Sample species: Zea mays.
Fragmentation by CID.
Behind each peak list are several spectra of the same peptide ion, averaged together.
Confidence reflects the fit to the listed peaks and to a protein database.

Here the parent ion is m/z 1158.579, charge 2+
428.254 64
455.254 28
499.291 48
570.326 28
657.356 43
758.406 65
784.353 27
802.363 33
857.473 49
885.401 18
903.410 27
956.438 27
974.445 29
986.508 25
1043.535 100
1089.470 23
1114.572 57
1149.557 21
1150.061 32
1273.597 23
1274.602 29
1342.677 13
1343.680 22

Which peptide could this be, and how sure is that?
1. AGNLVESMTADLAGEVTSAAGPVR | near certain

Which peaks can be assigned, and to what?
y4 428.254; b5 455.254; y5 499.291; y6 570.326; y7 657.356; y8 758.406; b8-H2O 784.353; b8 802.363; y9 857.473; b9-H2O 885.401; b9 903.410; b10-H2O 956.438; b10 974.445; y10 986.508; y11 1043.535; b11 1089.470; y12 1114.572; precursor-H2O++ 1149.557; precursor-NH3++ 1150.061; b13 1273.597; b13 iso1 1274.602; y14 1342.677

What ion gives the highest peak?
The ion y11 accounts for m/z 1043.535: the last 11 residues (GEVTSAAGPVR), charge 1+.

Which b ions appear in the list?
b5, b8, b9, b10, b11 and b13.